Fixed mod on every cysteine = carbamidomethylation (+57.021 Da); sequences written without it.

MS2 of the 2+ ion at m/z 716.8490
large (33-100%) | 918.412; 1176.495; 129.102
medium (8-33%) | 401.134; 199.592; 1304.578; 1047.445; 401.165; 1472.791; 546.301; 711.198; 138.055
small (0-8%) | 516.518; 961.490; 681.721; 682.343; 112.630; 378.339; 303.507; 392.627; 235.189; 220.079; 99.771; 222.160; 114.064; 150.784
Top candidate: KKEEPCDVQGSR
P(correct): 0.90
PTMs: only the fixed ones
Formula: C57H97N19O22S
Share of listed intensity explained: 50%
Bonds covered: 5 of 11
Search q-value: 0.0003
Peak identities:
y5 546.301
y8 918.412
y9 1047.445
y10 1176.495
y11 1304.578

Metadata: Biological source: Schistosoma mansoni. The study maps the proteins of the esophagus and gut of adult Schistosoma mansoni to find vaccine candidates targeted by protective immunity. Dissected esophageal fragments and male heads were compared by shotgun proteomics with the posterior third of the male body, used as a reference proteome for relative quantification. Experimental condition: material: esophageal fragment; time: adult, 45 days after mouse infection. Proteins were cut into peptides with trypsin.